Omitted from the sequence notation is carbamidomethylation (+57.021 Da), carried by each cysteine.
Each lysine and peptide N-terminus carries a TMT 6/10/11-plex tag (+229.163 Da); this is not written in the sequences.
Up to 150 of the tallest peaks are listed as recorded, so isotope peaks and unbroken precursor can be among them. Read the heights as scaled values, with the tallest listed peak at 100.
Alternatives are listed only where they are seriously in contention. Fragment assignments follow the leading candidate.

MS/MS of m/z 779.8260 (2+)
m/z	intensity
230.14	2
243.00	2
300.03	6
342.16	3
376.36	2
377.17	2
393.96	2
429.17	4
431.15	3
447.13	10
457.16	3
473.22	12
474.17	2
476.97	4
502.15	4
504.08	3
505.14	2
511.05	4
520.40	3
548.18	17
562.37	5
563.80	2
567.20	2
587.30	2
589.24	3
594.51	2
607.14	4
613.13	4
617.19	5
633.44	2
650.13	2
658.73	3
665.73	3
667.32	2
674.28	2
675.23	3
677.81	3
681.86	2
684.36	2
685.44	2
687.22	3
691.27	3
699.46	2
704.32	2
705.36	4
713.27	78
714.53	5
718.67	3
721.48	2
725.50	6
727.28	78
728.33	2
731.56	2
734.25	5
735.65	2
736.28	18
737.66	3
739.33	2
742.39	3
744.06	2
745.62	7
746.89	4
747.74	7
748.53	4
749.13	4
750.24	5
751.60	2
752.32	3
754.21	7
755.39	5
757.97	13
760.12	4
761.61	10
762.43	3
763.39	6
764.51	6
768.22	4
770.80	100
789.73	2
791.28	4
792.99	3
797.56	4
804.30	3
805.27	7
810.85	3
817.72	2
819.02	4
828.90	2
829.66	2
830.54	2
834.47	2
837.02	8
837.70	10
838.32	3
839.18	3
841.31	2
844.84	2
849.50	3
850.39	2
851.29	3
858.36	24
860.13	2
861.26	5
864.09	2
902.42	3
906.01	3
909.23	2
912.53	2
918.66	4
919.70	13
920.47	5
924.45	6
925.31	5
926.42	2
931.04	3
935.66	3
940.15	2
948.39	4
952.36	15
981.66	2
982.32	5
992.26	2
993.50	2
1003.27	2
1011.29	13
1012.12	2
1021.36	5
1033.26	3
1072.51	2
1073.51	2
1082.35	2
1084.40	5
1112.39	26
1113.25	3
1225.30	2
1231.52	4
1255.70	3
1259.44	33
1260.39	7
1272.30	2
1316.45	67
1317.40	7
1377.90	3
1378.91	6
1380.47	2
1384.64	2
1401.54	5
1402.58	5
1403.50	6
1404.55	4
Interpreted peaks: y2 (243.00); y3 (300.03); y4 or b2 (447.13); b3 (548.18); y5 (607.14); b10++ (727.28); y6-H2O (736.28); y6 (754.21); precursor-H2O++ (770.80); b5 (805.27); b6 (952.36); y8 (1011.29); y8 M+1 (1012.12); y9 or b7 (1112.39); b8 (1259.44); b8 M+1 (1260.39); y10 (1272.30); b9 (1316.45); b9 M+1 (1317.40)
Match: GCTPCFCFGHS
Confidence: 99%
Other possibilities: none found
Molecular formula: C63[13C]4H96N17[15N]O19S3 | Mass error: +0.6 ppm | Cleavages seen: 7 of 10 | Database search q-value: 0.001 | Protein: Laminin subunit gamma-1 (LAMC1, P11047) | Protein positions: 491-501 | Taxon: Homo sapiens | Precursor neutral mass: 1557.637 Da

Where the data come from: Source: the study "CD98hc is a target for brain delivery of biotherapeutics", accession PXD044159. Sample origin: Homo sapiens. Peptides were generated by digestion with trypsin. MS2 spectra: CID, acquired on Orbitrap Fusion. Low-resolution MS/MS; allow 0.5 m/z on fragment masses.